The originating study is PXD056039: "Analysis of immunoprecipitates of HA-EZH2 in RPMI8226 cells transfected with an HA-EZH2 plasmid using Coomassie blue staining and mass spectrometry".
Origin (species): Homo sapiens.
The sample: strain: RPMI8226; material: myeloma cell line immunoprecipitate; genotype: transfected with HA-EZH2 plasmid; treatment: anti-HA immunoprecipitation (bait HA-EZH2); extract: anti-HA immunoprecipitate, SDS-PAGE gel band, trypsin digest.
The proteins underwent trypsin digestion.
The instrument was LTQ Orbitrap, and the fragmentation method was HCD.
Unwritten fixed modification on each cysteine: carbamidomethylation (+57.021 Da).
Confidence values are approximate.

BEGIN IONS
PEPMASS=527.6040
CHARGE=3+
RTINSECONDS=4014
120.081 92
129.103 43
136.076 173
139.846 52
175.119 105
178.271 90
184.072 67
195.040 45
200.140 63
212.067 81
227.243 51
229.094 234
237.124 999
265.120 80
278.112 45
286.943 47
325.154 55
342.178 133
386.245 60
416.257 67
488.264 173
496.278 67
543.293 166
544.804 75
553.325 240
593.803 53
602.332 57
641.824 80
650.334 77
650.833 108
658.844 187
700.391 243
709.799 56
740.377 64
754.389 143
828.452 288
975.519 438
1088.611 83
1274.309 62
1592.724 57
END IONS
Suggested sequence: TYNNIFQFHQLR (99%)
Formula: C73H105N21O19
Theoretical neutral mass: 1579.7896 Da
Precursor error: +0.4 ppm
Explained intensity: 74%
Cleavages seen: 9 of 11
Stretches of unproven order: Q10-L11
Fragment matches: 120.081: imm. F; 136.076: imm. Y; 175.119: y(1); 229.094: NN internal; 237.124: a(2); 265.120: b(2); 278.112: YN internal; 342.178: NNI internal; 416.257: y(3); 488.264: y(7)++; 544.804: y(8)++; 553.325: y(4); 650.334: y(10)-NH3++; 650.833: y(10)-NH3++ iso1; 658.844: y(10)++; 700.391: y(5); 740.377: y(11)++; 828.452: y(6); 975.519: y(7); 1088.611: y(8)